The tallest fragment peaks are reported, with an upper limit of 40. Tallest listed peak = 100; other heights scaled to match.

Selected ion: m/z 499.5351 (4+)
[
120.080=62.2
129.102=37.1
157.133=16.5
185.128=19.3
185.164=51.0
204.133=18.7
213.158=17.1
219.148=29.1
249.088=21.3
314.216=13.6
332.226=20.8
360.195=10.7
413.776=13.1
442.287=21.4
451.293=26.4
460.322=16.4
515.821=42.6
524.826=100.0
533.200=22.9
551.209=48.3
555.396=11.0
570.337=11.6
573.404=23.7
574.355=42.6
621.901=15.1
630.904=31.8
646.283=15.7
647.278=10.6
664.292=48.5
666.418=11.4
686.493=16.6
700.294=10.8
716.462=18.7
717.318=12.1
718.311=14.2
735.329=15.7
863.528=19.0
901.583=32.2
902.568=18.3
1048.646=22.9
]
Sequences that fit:
1. M(ox)TSTNLALVFGSALLKKGK [0.99]
Elemental formula: C89H155N23O26S | Intensity explained: 86% | Species: Homo sapiens | Order not fixed by the main ion series: M1-T2, S3-N5, G11-A13, G18-K19
Identified fragments:
  120.080 immonium F
  129.102 y1-H2O
  157.133 internal-LA-CO
  185.128 internal-LA
  185.164 internal-LV-CO
  204.133 y2
  213.158 internal-LV
  249.088 b2
  314.216 y3-H2O
  332.226 y3
  413.776 y8-H2O++
  442.287 y9-H2O++
  451.293 y9++
  460.322 y4
  515.821 y10-H2O++
  524.826 y10++
  533.200 b5-H2O
  551.209 b5
  573.404 y5
  574.355 y11++
  621.901 y12-H2O++
  630.904 y12++
  646.283 b6-H2O
  664.292 b6
  666.418 y13++
  686.493 y6
  717.318 b7-H2O
  718.311 b7-NH3
  735.329 b7
  901.583 y9
  1048.646 y10

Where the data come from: Sample organism: Homo sapiens. Proteins were proteolysed with trypsin. Note that fragmentation was by HCD.